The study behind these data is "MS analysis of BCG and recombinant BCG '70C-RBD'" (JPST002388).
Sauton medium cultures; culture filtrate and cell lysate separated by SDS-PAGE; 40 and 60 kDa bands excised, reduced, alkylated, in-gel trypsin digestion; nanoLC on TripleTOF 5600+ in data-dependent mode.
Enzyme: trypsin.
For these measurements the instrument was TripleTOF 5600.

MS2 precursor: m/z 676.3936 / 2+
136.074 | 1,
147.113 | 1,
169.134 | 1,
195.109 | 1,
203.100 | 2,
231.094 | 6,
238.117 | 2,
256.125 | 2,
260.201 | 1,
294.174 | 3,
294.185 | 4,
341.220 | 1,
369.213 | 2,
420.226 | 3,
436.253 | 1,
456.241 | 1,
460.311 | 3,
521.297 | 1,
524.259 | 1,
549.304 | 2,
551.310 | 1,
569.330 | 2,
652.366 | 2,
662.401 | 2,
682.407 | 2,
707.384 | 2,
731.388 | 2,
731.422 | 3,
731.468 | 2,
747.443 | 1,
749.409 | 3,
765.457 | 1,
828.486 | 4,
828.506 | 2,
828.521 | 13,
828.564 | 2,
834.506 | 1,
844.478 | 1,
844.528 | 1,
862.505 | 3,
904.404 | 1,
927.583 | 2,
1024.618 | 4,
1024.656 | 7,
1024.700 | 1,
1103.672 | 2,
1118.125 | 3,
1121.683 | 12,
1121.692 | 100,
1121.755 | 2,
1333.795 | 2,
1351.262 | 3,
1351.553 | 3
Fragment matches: {"1121.692": "y11", "828.521": "y8", "1024.656": "y10", "231.094": "b2", "294.185": "internal-PPV", "460.311": "y4", "569.330": "internal-PSAISI", "549.304": "internal-PPVPSA", "927.583": "y9", "203.100": "a2", "1103.672": "y11-H2O", "731.468": "y7", "369.213": "internal-PSAI", "238.117": "internal-PSA-H2O", "256.125": "internal-PSA", "260.201": "y2", "456.241": "internal-PSAIS", "524.259": "b5", "195.109": "internal-PP", "147.113": "y1"}
Likeliest peptide: TEPPVPSAISILK [almost certain]
Chemical formula: C62H106N14O19 | Precursor error: -2.4 ppm | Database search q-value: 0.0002 | Residues whose order the peaks leave open: T1-E2, S7-I9, S10-I11